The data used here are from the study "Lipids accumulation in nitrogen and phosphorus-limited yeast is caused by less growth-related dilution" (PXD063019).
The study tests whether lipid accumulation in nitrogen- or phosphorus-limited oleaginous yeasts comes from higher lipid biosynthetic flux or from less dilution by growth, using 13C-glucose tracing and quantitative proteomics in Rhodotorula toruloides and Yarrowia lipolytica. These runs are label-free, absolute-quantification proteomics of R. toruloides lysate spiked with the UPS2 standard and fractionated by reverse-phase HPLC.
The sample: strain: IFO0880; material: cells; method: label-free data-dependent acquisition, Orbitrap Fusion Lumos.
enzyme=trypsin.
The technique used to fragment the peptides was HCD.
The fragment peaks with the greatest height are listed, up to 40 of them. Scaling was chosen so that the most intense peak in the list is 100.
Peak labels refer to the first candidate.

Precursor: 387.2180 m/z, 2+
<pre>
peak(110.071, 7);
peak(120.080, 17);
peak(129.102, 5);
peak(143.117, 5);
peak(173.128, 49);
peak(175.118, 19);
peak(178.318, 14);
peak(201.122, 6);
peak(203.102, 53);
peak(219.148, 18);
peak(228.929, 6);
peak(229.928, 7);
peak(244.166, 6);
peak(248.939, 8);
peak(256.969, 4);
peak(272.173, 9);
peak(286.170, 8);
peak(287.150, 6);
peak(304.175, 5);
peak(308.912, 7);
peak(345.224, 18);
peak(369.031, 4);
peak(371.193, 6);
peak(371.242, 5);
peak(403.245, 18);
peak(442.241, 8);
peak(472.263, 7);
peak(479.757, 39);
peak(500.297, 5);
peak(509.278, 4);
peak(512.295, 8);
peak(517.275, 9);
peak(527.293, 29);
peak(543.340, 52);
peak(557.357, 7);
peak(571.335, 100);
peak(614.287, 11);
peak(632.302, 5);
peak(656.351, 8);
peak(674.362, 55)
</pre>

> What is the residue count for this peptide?
Number of residues: 7.

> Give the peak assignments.
571.335	b5
674.362	y6
203.102	y2
543.340	a5
527.293	y5
403.245	b3
219.148	a2
120.080	imm F
656.351	y6-H2O
286.170	b5 2+
472.263	internal-FRPA
371.193	y4
304.175	internal-FR
500.297	b4
509.278	y5-H2O

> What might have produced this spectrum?
- VFRPAPS 98%

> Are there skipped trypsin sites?
No site was missed.

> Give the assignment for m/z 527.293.
m/z: 527.293 | Ion: y5 | Description: the last 5 residues (RPAPS), charge 1+

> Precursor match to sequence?
Computed m/z 387.2189, giving -2.2 ppm error.

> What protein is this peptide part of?
Sodium/calcium exchanger protein-domain containing protein (AAT19DRAFT_8592, A0A2T0AHQ4, Rhodotorula toruloides), residues 353 to 359 (shared; other genes: 3).